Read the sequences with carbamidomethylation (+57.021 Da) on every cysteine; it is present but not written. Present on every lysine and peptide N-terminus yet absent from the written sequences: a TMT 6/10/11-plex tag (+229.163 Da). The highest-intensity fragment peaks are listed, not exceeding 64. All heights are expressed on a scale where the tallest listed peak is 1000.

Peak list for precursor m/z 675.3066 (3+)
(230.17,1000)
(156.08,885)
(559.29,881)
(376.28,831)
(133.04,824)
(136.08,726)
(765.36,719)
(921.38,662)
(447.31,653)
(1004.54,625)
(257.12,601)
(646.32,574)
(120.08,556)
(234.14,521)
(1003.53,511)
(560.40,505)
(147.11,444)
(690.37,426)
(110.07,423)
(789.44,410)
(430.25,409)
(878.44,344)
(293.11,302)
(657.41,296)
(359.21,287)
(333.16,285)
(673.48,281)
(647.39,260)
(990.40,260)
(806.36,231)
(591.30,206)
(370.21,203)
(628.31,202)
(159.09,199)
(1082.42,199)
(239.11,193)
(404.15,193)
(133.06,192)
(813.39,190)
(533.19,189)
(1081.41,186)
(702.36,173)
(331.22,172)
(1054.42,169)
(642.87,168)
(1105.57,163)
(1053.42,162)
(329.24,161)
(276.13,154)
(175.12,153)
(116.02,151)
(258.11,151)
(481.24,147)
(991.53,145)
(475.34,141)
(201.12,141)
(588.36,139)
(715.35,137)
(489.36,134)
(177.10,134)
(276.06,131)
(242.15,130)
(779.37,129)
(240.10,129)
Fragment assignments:
230.17	intact tag
156.08	y1
559.29	b3
133.04	imm. C(cam)
921.38	b6
257.12	y2
646.32	b4
120.08	imm. F
110.07	imm. H
430.25	b2
359.21	b1
333.16	int. QGF
806.36	b5
370.21	y3
628.31	b4-H2O
1082.42	b7 13C
239.11	y2-H2O
813.39	y7-NH3
1081.41	b7
702.36	y6
331.22	a1
1054.42	a7 13C
1053.42	a7
481.24	y4-NH3
Match: EAESCDCLQGFQLTH
Confidence: 99%
Modified residues: only the fixed ones | Precursor mass error: +0.1 ppm | Bond coverage: 11 of 14 | Termini: one end was not made by the enzyme | Order not shown by the fragments: L8-Q9, G10-Q12

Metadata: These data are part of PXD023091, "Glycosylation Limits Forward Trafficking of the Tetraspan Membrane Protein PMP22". Material from Homo sapiens was analysed. Peptides were generated by digestion with trypsin. Precursors were fragmented using HCD.